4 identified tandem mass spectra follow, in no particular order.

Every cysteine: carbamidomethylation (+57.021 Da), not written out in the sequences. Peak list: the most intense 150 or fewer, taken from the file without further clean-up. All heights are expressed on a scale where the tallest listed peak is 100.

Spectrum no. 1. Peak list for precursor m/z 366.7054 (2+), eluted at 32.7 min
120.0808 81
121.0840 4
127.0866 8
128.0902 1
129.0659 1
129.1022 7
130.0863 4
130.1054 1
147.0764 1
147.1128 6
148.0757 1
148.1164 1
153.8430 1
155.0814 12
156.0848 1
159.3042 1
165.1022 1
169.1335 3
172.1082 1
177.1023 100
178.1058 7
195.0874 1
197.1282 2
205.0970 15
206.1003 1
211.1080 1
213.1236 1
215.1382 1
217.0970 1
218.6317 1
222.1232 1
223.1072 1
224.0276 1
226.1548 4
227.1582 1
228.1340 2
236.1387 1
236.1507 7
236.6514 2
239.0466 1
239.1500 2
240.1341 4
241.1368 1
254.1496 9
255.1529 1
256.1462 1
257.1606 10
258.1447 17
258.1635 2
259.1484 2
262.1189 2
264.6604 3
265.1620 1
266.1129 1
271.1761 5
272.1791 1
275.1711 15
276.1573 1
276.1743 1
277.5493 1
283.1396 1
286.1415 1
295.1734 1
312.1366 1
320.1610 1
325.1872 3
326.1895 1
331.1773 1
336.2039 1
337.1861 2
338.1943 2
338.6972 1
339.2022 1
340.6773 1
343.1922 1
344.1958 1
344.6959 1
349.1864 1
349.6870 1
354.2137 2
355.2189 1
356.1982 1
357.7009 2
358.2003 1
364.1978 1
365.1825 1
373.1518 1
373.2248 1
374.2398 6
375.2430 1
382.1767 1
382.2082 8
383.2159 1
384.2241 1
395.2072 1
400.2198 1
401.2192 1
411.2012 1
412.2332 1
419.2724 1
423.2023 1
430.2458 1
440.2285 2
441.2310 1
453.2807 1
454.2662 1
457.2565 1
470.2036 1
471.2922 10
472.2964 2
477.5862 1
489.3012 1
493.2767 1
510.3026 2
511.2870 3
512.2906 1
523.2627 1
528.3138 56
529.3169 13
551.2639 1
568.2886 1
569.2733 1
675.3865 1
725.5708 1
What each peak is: 147.1128 [y1 +K] | 275.1711 [y2 +Q] | 374.2398 [y3 +V] | 471.2922 [y4 +P] | 236.1507 [y4^2+] | 528.3138 [y5 +G] | 264.6604 [y5^2+] | 675.3865 [y6 +F] | 338.1943 [y6^2+] | 205.0970 [b2 +GF] | 262.1189 [b3 +G] | 129.1022 [y1-H2O] | 130.0863 [y1-NH3] | 257.1606 [y2-H2O] | 258.1447 [y2-NH3] | 453.2807 [y4-H2O] | 454.2662 [y4-NH3] | 511.2870 [y5-NH3] | 256.1462 [y5-NH3^2+] | 440.2285 [b5-H2O] | 568.2886 [b6-H2O] | 569.2733 [b6-NH3] | 177.1023 [a2] | 357.7009 [p-H2O^2+] | 127.0866 [internal GP-CO] | 155.0814 [internal GP] | 169.1335 [internal PV-CO] | 197.1282 [internal PV] | 228.1340 [internal VQ] | 254.1496 [internal GPV] | 325.1872 [internal PVQ] | 382.2082 [internal GPVQ] | 401.2192 [internal FGPV] | 120.0808 [imm(F)] | 121.0840 [imm(F) iso1] | 128.0902 [internal GP-CO iso1] | 130.1054 [y1-H2O iso1] | 148.1164 [y1 iso1] | 156.0848 [internal GP iso1] | 178.1058 [a2 iso1] | 206.1003 [b2 iso1] | 236.6514 [y4^2+ iso1] | 255.1529 [internal GPV iso1] | 258.1635 [y2-H2O iso1] | 259.1484 [y2-NH3 iso1] | 265.1620 [y5^2+ iso1] | 276.1743 [y2 iso1] | 326.1895 [internal PVQ iso1] | 338.6972 [y6^2+ iso1] | 339.2022 [y6^2+ iso2] | 358.2003 [p-H2O^2+ iso1] | 375.2430 [y3 iso1] | 441.2310 [b5-H2O iso1] | 472.2964 [y4 iso1] | 512.2906 [y5-NH3 iso1] | 529.3169 [y5 iso1]
Peptide: GFGPVQK
ID confidence: 99%
Close rivals: none
Molecular formula: C34H53N9O9
Cleavages seen: 6 of 6
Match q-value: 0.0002
Order not shown by the fragments: none

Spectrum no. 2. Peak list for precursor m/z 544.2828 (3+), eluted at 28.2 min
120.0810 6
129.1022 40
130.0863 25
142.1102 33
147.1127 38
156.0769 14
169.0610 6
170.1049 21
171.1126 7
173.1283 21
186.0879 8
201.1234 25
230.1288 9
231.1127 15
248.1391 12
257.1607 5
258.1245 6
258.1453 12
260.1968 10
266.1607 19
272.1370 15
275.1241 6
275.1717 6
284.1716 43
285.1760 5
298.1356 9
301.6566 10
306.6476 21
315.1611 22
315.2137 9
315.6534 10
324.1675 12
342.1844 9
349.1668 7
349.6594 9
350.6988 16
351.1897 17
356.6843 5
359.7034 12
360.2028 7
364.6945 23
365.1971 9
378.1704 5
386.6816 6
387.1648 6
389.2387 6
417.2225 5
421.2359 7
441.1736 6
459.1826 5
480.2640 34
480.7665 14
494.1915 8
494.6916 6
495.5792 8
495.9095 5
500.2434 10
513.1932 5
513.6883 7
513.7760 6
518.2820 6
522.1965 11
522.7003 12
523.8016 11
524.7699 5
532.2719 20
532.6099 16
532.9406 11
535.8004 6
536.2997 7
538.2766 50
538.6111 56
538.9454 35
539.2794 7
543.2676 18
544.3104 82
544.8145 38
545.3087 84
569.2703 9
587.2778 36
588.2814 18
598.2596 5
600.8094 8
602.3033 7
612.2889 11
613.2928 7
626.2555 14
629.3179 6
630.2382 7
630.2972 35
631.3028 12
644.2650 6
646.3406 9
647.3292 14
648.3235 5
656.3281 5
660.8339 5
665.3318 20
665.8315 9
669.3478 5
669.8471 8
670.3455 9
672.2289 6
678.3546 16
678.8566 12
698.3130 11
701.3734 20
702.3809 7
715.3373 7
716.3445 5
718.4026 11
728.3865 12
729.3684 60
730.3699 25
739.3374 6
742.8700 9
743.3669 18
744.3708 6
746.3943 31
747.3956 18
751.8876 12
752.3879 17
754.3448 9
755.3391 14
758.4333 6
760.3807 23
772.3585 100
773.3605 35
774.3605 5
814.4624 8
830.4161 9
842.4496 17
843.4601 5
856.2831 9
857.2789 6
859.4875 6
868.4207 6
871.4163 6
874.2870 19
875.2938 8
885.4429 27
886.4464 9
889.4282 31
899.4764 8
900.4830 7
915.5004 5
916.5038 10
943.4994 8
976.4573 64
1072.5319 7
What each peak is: 147.1127 [y1 +K] | 284.1716 [y2 +H] | 500.2434 [y4 +SE] | 587.2778 [y5 +S] | 715.3373 [y6 +Q] | 772.3585 [y7 +G] | 386.6816 [y7^2+] | 885.4429 [y8 +I] | 678.3546 [y12^2+] | 751.8876 [y13^2+ +F] | 647.3292 [b5] | 324.1675 [b5^2+] | 746.3943 [b6 +V] | 859.4875 [b7 +I] | 916.5038 [b8 +G] | 742.8700 [b13^2+] | 129.1022 [y1-H2O] | 130.0863 [y1-NH3] | 266.1607 [y2-H2O] | 569.2703 [y5-H2O] | 698.3130 [y6-NH3] | 349.1668 [y6-H2O^2+] | 349.6594 [y6-NH3^2+] | 754.3448 [y7-H2O] | 755.3391 [y7-NH3] | 378.1704 [y7-NH3^2+] | 868.4207 [y8-NH3] | 669.3478 [y12-H2O^2+] | 669.8471 [y12-NH3^2+] | 258.1245 [b2-H2O] | 387.1648 [b3-NH3] | 272.1370 [b4-NH3^2+] | 629.3179 [b5-H2O] | 630.2972 [b5-NH3] | 315.1611 [b5-H2O^2+] | 315.6534 [b5-NH3^2+] | 728.3865 [b6-H2O] | 729.3684 [b6-NH3] | 364.6945 [b6-H2O^2+] | 842.4496 [b7-NH3] | 421.2359 [b7-H2O^2+] | 899.4764 [b8-NH3] | 513.7760 [b9-H2O^2+] | 600.8094 [b11-H2O^2+] | 665.3318 [b12-H2O^2+] | 248.1391 [a2] | 718.4026 [a6] | 538.2766 [p-H2O^3+] | 538.6111 [p-NH3^3+] | 171.1126 [internal IG] | 186.0879 [internal GQ] | 441.1736 [internal SSEH] | 120.0810 [imm(F)] | 285.1760 [y2 iso1] | 365.1971 [b6-H2O^2+ iso1] | 538.9454 [p-NH3^3+ iso1] | 539.2794 [p-NH3^3+ iso2] | 588.2814 [y5 iso1] | 631.3028 [b5-NH3 iso1] | 665.8315 [b12-H2O^2+ iso1] | 670.3455 [y12-NH3^2+ iso1] | 678.8566 [y12^2+ iso1] | 716.3445 [y6 iso1] | 730.3699 [b6-NH3 iso1] | 747.3956 [b6 iso1] | 752.3879 [y13^2+ iso1] | 773.3605 [y7 iso1] | 774.3605 [y7 iso2] | 843.4601 [b7-NH3 iso1] | 886.4464 [y8 iso1] | 900.4830 [b8-NH3 iso1]
Peptide: QFQRSVIGQSSEHK
ID confidence: 99%
Close rivals: none
Molecular formula: C69H111N23O23
Cleavages seen: 10 of 13
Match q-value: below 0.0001
Order not shown by the fragments: Q3-S5, S11-E12

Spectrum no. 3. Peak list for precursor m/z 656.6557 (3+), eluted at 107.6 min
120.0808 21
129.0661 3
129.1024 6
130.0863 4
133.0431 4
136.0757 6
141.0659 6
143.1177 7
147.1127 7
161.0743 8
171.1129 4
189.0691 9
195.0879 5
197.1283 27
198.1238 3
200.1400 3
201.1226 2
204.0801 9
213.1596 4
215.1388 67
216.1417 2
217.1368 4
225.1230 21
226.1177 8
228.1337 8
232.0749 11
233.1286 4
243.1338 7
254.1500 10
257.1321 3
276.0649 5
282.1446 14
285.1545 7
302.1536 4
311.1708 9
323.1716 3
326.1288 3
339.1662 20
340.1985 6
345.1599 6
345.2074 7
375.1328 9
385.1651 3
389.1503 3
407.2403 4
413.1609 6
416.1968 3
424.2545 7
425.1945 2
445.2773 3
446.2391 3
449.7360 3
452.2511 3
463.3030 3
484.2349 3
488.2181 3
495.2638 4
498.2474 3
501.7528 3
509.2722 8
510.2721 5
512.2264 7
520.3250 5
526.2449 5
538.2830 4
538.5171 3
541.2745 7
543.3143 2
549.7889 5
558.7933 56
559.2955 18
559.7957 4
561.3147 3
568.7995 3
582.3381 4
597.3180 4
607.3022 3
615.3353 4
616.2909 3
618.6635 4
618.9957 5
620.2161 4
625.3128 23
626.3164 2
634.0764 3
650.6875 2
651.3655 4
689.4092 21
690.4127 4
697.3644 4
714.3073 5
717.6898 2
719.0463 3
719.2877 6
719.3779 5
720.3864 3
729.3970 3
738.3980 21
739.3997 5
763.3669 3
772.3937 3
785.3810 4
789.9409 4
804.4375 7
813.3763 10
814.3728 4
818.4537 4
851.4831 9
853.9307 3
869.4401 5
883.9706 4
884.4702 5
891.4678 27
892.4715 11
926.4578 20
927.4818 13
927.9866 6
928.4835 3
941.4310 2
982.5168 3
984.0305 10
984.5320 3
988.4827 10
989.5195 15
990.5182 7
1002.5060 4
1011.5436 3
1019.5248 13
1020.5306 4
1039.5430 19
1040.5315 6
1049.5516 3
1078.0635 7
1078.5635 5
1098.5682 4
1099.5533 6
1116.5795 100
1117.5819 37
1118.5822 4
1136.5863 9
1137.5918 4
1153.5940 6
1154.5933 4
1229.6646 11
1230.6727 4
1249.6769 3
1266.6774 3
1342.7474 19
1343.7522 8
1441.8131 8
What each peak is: 147.1127 [y1 +K] | 445.2773 [y4 +ALN] | 582.3381 [y5 +H] | 729.3970 [y6 +F] | 989.5195 [y8 +PY] | 495.2638 [y8^2+] | 1136.5863 [y9 +F] | 568.7995 [y9^2+] | 1249.6769 [y10 +I] | 232.0749 [b2 +CA] | 345.1599 [b3 +I] | 620.2161 [b5 +CD] | 719.2877 [b6 +V] | 129.1024 [y1-H2O] | 130.0863 [y1-NH3] | 133.0431 [a1] | 204.0801 [a2] | 120.0808 [imm(F)] | 136.0757 [imm(Y)] | 990.5182 [y8 iso1] | 1137.5918 [y9 iso1]
Peptide: CAICDVIFPYFHALNK
ID confidence: 90%
Close rivals: none
Molecular formula: C91H134N22O23S2
Cleavages seen: 10 of 15
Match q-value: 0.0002
Order not shown by the fragments: C1-A2, C4-D5, P9-Y10, A13-N15

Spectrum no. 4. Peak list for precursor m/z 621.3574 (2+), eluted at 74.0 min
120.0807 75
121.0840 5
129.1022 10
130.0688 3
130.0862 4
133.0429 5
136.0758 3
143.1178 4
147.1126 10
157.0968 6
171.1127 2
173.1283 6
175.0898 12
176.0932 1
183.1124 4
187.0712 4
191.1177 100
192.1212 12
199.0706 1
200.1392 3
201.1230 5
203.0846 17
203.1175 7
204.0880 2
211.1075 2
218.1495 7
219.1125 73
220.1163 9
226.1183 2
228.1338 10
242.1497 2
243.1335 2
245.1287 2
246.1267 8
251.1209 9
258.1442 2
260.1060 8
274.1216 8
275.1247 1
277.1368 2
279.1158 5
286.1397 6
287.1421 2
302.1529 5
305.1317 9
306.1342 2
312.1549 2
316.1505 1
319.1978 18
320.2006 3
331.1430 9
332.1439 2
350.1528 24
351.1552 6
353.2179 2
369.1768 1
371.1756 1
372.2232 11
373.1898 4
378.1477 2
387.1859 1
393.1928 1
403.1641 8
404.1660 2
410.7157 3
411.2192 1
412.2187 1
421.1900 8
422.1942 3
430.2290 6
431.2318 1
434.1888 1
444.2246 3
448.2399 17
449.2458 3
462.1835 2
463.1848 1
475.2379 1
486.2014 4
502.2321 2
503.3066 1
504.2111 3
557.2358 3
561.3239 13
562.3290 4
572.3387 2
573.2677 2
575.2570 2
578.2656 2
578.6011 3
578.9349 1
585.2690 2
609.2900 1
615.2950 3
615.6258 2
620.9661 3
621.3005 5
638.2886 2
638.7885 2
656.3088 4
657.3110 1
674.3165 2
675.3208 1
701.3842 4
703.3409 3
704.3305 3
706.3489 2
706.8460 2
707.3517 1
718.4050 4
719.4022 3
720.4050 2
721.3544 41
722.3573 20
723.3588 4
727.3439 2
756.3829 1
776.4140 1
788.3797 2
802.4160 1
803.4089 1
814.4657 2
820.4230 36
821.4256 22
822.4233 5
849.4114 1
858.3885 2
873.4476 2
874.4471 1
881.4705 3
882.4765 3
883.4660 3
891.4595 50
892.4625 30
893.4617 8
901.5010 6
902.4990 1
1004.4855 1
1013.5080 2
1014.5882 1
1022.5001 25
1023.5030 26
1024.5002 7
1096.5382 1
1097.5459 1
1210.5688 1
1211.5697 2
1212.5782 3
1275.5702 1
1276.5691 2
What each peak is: 147.1126 [y1 +K] | 372.2232 [y3 +PQ] | 572.3387 [y5 +SL] | 701.3842 [y6 +E] | 814.4657 [y7 +I] | 901.5010 [y8 +S] | 1014.5882 [y9 +I] | 228.1338 [b2 +LN] | 129.1022 [y1-H2O] | 130.0862 [y1-NH3] | 258.1442 [y2-NH3] | 211.1075 [b2-NH3] | 200.1392 [a2] | 902.4990 [y8 iso1]
Peptide: LNISIESLPQK
ID confidence: 90%
Close rivals: none
Molecular formula: C55H96N14O18
Cleavages seen: 7 of 10
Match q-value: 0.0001
Order not shown by the fragments: L1-N2, S7-L8, P9-Q10

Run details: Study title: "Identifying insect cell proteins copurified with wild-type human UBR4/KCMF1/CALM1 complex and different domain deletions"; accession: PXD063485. This one is from Trichoplusia ni. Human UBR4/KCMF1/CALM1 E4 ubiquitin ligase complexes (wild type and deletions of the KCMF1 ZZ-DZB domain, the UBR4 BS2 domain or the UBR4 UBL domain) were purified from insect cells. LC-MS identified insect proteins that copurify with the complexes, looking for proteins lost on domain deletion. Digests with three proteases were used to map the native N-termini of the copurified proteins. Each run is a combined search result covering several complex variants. The sample: strain: High Five cells; material: purified recombinant human UBR4/KCMF1/CALM1 complex with copurified insect proteins; extract: HisTrap affinity and size-exclusion purification. The proteins were cleaved with trypsin. The peptide ions were fragmented by HCD; the mass spectrometer was Orbitrap Exploris 480.